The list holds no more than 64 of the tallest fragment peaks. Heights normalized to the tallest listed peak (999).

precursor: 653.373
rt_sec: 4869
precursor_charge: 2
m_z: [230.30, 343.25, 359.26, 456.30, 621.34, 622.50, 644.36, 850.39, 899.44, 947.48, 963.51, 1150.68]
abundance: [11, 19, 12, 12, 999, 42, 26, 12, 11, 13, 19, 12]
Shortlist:
1) (+229.16)-IIGSM(+15.99)AEALR: high, 90%
Modifications: a TMT 6/10/11-plex tag on the N-terminus and oxidation on M5 | Formula: C53[13C]4H101N14[15N]O17S | Cleavages seen: 3 of 9 | Taxon: Paratrimastix pyriformis | Order taken from the database: G3-E7, A8-R10
Labelled peaks:
359.26,y3
850.39,y8
963.51,y9
343.25,b1
456.30,b2
947.48,b7
644.36,prec-18^2

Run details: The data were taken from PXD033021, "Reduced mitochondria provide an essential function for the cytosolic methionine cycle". The sample analysed here came from Paratrimastix pyriformis. Experimental condition: material: cells; tmt channels: differential centrifugation subcellular fractions (LOPIT). Digestion of the proteins employed trypsin. The fragmentation method was CID, and the measurements were made on Orbitrap Fusion. MS2 resolution: low (0.5 m/z tolerance).